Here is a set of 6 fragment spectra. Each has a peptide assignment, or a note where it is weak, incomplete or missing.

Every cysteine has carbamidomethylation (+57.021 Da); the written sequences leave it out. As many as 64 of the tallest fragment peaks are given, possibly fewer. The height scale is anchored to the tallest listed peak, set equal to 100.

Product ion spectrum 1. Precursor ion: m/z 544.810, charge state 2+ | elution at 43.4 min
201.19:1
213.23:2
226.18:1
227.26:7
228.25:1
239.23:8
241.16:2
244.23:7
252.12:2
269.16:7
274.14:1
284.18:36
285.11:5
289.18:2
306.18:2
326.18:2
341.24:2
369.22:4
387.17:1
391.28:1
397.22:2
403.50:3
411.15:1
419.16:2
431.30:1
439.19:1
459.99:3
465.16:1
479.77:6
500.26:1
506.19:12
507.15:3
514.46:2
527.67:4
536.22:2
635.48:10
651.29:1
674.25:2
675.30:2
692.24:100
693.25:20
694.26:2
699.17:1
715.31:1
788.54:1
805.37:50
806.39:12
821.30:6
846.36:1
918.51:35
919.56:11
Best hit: AVLIGESLMR - very strong
Share of listed intensity explained: 76%; Protein: Indole-3-glycerol phosphate synthase (trpC, P03964); Stretches of unproven order: A1-V2, S7-L8, M9-R10
Fragment ions:
201.19:1 (?)
213.23:2 (?)
226.18:1 (?)
227.26:7 (?)
228.25:1 (?)
239.23:8 (?)
241.16:2 (?)
244.23:7 (?)
252.12:2 (?)
269.16:7 (?)
274.14:1 (?)
284.18:36 (b3)
285.11:5 (?)
289.18:2 (y2-NH3)
306.18:2 (y2)
326.18:2 (?)
341.24:2 (?)
369.22:4 (a4)
387.17:1 (?)
391.28:1 (?)
397.22:2 (b4)
403.50:3 (?)
411.15:1 (?)
419.16:2 (?)
431.30:1 (?)
439.19:1 (?)
459.99:3 (?)
465.16:1 (?)
479.77:6 (?)
500.26:1 (?)
506.19:12 (y4)
507.15:3 (y4 isotope)
514.46:2 (?)
527.67:4 (?)
536.22:2 (?)
635.48:10 (y5)
651.29:1 (?)
674.25:2 (?)
675.30:2 (y6-NH3)
692.24:100 (y6)
693.25:20 (y6 isotope)
694.26:2 (?)
699.17:1 (?)
715.31:1 (?)
788.54:1 (?)
805.37:50 (y7)
806.39:12 (y7 isotope)
821.30:6 (?)
846.36:1 (?)
918.51:35 (y8)
919.56:11 (y8 isotope)

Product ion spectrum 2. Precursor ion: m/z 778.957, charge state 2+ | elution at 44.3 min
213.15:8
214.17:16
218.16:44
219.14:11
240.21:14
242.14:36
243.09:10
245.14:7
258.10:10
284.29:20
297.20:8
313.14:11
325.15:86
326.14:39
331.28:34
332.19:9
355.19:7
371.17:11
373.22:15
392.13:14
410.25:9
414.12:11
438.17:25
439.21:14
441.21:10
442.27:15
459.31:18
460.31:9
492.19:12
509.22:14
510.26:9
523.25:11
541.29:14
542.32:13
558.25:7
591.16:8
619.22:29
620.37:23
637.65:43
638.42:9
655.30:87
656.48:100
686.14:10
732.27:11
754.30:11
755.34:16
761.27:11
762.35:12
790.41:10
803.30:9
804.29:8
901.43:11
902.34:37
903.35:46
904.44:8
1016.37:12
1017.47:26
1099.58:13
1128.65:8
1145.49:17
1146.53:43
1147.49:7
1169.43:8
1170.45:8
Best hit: GLIKEDFVPVQIAK - very strong
Share of listed intensity explained: 42%; Protein: Indole-3-glycerol phosphate synthase (trpC, P03964); Stretches of unproven order: G1-I3, A13-K14
Fragment ions:
213.15:8 (?)
214.17:16 (?)
218.16:44 (y2)
219.14:11 (?)
240.21:14 (?)
242.14:36 (?)
243.09:10 (?)
245.14:7 (?)
258.10:10 (?)
284.29:20 (b3)
297.20:8 (?)
313.14:11 (y3-H2O)
325.15:86 (?)
326.14:39 (?)
331.28:34 (y3)
332.19:9 (?)
355.19:7 (?)
371.17:11 (?)
373.22:15 (?)
392.13:14 (?)
410.25:9 (?)
414.12:11 (?)
438.17:25 (?)
439.21:14 (?)
441.21:10 (y4-H2O)
442.27:15 (y4-NH3)
459.31:18 (y4)
460.31:9 (?)
492.19:12 (?)
509.22:14 (?)
510.26:9 (?)
523.25:11 (b5-H2O)
541.29:14 (b5)
542.32:13 (?)
558.25:7 (y5)
591.16:8 (?)
619.22:29 (?)
620.37:23 (?)
637.65:43 (y11++)
638.42:9 (?)
655.30:87 (y6)
656.48:100 (b6)
686.14:10 (?)
732.27:11 (?)
754.30:11 (y7)
755.34:16 (?)
761.27:11 (?)
762.35:12 (?)
790.41:10 (?)
803.30:9 (b7)
804.29:8 (?)
901.43:11 (y8)
902.34:37 (b8)
903.35:46 (?)
904.44:8 (?)
1016.37:12 (y9)
1017.47:26 (?)
1099.58:13 (?)
1128.65:8 (y10-NH3)
1145.49:17 (y10)
1146.53:43 (?)
1147.49:7 (?)
1169.43:8 (?)
1170.45:8 (?)

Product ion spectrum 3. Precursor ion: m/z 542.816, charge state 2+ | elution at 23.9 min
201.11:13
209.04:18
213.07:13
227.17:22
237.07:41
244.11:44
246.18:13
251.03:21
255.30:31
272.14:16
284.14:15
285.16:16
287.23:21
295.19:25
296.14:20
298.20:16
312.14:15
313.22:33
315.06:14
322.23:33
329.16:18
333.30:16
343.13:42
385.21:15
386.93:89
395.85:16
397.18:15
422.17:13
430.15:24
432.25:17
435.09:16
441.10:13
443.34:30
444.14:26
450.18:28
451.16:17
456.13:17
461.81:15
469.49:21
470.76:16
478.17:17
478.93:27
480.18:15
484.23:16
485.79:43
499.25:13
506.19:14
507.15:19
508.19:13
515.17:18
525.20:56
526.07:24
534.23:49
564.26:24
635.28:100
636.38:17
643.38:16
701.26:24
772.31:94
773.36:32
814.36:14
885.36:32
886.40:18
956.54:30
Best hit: KAIHALFRE - very strong
Share of listed intensity explained: 42%; Protein: Indole-3-glycerol phosphate synthase (trpC, P03964); Stretches of unproven order: F7-E9
Fragment ions:
201.11:13 (?)
209.04:18 (?)
213.07:13 (?)
227.17:22 (?)
237.07:41 (?)
244.11:44 (?)
246.18:13 (?)
251.03:21 (?)
255.30:31 (?)
272.14:16 (?)
284.14:15 (?)
285.16:16 (a3)
287.23:21 (?)
295.19:25 (b3-H2O)
296.14:20 (?)
298.20:16 (?)
312.14:15 (?)
313.22:33 (b3)
315.06:14 (?)
322.23:33 (?)
329.16:18 (?)
333.30:16 (?)
343.13:42 (?)
385.21:15 (?)
386.93:89 (y6++)
395.85:16 (?)
397.18:15 (?)
422.17:13 (?)
430.15:24 (?)
432.25:17 (b4-H2O)
435.09:16 (?)
441.10:13 (?)
443.34:30 (y7++)
444.14:26 (?)
450.18:28 (b4)
451.16:17 (y3)
456.13:17 (?)
461.81:15 (?)
469.49:21 (?)
470.76:16 (?)
478.17:17 (?)
478.93:27 (y8++)
480.18:15 (?)
484.23:16 (?)
485.79:43 (?)
499.25:13 (?)
506.19:14 (?)
507.15:19 (?)
508.19:13 (?)
515.17:18 (?)
525.20:56 (?)
526.07:24 (?)
534.23:49 (p-H2O++)
564.26:24 (y4)
635.28:100 (y5)
636.38:17 (y5 isotope)
643.38:16 (?)
701.26:24 (?)
772.31:94 (y6)
773.36:32 (y6 isotope)
814.36:14 (?)
885.36:32 (y7)
886.40:18 (y7 isotope)
956.54:30 (y8)

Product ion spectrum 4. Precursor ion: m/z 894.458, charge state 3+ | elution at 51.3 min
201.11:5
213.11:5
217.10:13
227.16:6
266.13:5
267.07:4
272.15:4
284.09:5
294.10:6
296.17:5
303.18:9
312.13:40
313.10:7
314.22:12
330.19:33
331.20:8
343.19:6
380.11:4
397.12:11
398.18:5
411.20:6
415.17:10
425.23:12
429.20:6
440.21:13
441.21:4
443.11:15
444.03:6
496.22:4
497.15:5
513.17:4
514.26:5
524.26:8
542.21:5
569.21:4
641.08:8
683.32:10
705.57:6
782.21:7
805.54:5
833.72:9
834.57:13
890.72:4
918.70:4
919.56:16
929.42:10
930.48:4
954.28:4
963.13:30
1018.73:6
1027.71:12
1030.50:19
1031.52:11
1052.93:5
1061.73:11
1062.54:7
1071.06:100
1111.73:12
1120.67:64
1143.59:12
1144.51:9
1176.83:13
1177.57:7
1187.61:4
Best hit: ESLLVSESGIGSLEHLTFVNEHGAR - very strong
Share of listed intensity explained: 40%; Protein: Indole-3-glycerol phosphate synthase (trpC, P03964); Stretches of unproven order: E1-S2, S6-I10, S12-L13, F18-V19, G23-R25
Fragment ions:
201.11:5 (?)
213.11:5 (?)
217.10:13 (b2)
227.16:6 (?)
266.13:5 (?)
267.07:4 (?)
272.15:4 (?)
284.09:5 (?)
294.10:6 (?)
296.17:5 (?)
303.18:9 (y3)
312.13:40 (b3-H2O)
313.10:7 (?)
314.22:12 (?)
330.19:33 (b3)
331.20:8 (?)
343.19:6 (?)
380.11:4 (?)
397.12:11 (?)
398.18:5 (?)
411.20:6 (?)
415.17:10 (?)
425.23:12 (b4-H2O)
429.20:6 (?)
440.21:13 (y4)
441.21:4 (y4 isotope)
443.11:15 (b4)
444.03:6 (b4 isotope)
496.22:4 (?)
497.15:5 (?)
513.17:4 (?)
514.26:5 (?)
524.26:8 (b5-H2O)
542.21:5 (b5)
569.21:4 (y5)
641.08:8 (y11++)
683.32:10 (y6)
705.57:6 (y12++)
782.21:7 (?)
805.54:5 (y14++)
833.72:9 (y15++)
834.57:13 (?)
890.72:4 (?)
918.70:4 (?)
919.56:16 (?)
929.42:10 (y8)
930.48:4 (y8 isotope)
954.28:4 (?)
963.13:30 (?)
1018.73:6 (?)
1027.71:12 (?)
1030.50:19 (y9)
1031.52:11 (y9 isotope)
1052.93:5 (?)
1061.73:11 (y20-H2O++)
1062.54:7 (?)
1071.06:100 (?)
1111.73:12 (?)
1120.67:64 (?)
1143.59:12 (y10)
1144.51:9 (y10 isotope)
1176.83:13 (y22++)
1177.57:7 (?)
1187.61:4 (?)

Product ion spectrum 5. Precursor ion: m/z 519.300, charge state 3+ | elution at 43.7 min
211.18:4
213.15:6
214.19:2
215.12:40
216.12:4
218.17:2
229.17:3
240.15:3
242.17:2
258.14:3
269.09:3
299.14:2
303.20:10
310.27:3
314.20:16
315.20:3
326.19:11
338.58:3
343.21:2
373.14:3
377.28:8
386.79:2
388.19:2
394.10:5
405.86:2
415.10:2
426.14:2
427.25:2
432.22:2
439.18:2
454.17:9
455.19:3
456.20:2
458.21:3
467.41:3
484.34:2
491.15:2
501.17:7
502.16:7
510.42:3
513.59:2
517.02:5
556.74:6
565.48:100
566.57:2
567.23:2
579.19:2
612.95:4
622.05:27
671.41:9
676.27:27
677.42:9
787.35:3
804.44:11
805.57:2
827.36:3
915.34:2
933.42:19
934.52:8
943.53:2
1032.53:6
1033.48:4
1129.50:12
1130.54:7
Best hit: TLVLPVEQPFEKR - very strong
Share of listed intensity explained: 67%; Protein: Indole-3-glycerol phosphate synthase (trpC, P03964); Stretches of unproven order: T1-L2, P9-F10, K12-R13
Fragment ions:
211.18:4 (?)
213.15:6 (?)
214.19:2 (?)
215.12:40 (b2)
216.12:4 (?)
218.17:2 (?)
229.17:3 (?)
240.15:3 (?)
242.17:2 (?)
258.14:3 (?)
269.09:3 (?)
299.14:2 (?)
303.20:10 (y2)
310.27:3 (?)
314.20:16 (b3)
315.20:3 (?)
326.19:11 (?)
338.58:3 (?)
343.21:2 (?)
373.14:3 (?)
377.28:8 (?)
386.79:2 (?)
388.19:2 (?)
394.10:5 (?)
405.86:2 (?)
415.10:2 (?)
426.14:2 (?)
427.25:2 (?)
432.22:2 (y3)
439.18:2 (?)
454.17:9 (?)
455.19:3 (?)
456.20:2 (?)
458.21:3 (?)
467.41:3 (y7++)
484.34:2 (?)
491.15:2 (?)
501.17:7 (?)
502.16:7 (?)
510.42:3 (?)
513.59:2 (?)
517.02:5 (?)
556.74:6 (?)
565.48:100 (y9++)
566.57:2 (?)
567.23:2 (?)
579.19:2 (?)
612.95:4 (?)
622.05:27 (y10++)
671.41:9 (y11++)
676.27:27 (y5)
677.42:9 (y5 isotope)
787.35:3 (y6-NH3)
804.44:11 (y6)
805.57:2 (y6 isotope)
827.36:3 (?)
915.34:2 (?)
933.42:19 (y7)
934.52:8 (y7 isotope)
943.53:2 (?)
1032.53:6 (y8)
1033.48:4 (y8 isotope)
1129.50:12 (y9)
1130.54:7 (y9 isotope)

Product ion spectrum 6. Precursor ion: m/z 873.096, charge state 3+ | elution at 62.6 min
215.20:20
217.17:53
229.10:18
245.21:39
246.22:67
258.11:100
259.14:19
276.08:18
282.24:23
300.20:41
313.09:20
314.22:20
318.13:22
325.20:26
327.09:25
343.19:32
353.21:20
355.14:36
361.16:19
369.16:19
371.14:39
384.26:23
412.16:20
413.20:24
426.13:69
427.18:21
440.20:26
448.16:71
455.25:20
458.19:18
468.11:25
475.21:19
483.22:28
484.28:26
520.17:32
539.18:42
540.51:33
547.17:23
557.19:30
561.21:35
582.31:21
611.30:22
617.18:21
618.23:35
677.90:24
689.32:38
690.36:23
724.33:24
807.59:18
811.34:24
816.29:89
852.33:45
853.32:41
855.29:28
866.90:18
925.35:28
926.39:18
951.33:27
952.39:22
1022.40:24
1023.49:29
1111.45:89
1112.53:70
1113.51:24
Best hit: ADAISVLTDTPFFQGENSYLSDVK - moderate or ADALSVLTDTPFFQGENSYLSDVK - very weak
Fragment ions, assuming the first:
215.20:20 (?)
217.17:53 (?)
229.10:18 (y2-NH3)
245.21:39 (?)
246.22:67 (y2)
258.11:100 (b3)
259.14:19 (?)
276.08:18 (?)
282.24:23 (?)
300.20:41 (?)
313.09:20 (?)
314.22:20 (?)
318.13:22 (?)
325.20:26 (?)
327.09:25 (?)
343.19:32 (?)
353.21:20 (b4-H2O)
355.14:36 (?)
361.16:19 (y3)
369.16:19 (?)
371.14:39 (b4)
384.26:23 (?)
412.16:20 (?)
413.20:24 (?)
426.13:69 (?)
427.18:21 (?)
440.20:26 (b5-H2O)
448.16:71 (y4)
455.25:20 (?)
458.19:18 (b5)
468.11:25 (?)
475.21:19 (?)
483.22:28 (?)
484.28:26 (?)
520.17:32 (?)
539.18:42 (b6-H2O)
540.51:33 (?)
547.17:23 (?)
557.19:30 (b6)
561.21:35 (y5)
582.31:21 (?)
611.30:22 (?)
617.18:21 (?)
618.23:35 (?)
677.90:24 (?)
689.32:38 (?)
690.36:23 (?)
724.33:24 (y6)
807.59:18 (?)
811.34:24 (y7)
816.29:89 (y14++)
852.33:45 (?)
853.32:41 (?)
855.29:28 (?)
866.90:18 (?)
925.35:28 (y8)
926.39:18 (y8 isotope)
951.33:27 (?)
952.39:22 (?)
1022.40:24 (?)
1023.49:29 (?)
1111.45:89 (y10)
1112.53:70 (y10 isotope)
1113.51:24 (?)

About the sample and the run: The sample was sourced from Bacillus subtilis subsp. subtilis NCIB 3610 = ATCC 6051 = DSM 10. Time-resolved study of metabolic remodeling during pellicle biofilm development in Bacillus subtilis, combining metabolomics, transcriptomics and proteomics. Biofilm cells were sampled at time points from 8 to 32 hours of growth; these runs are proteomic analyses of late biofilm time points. Recorded for this sample: strain: NCIB 3610; material: pellicle biofilm cells; time: 32 h. The peptides result from digestion with trypsin. For these spectra the fragmentation method was HCD. Low-resolution MS/MS; allow 0.5 m/z on fragment masses.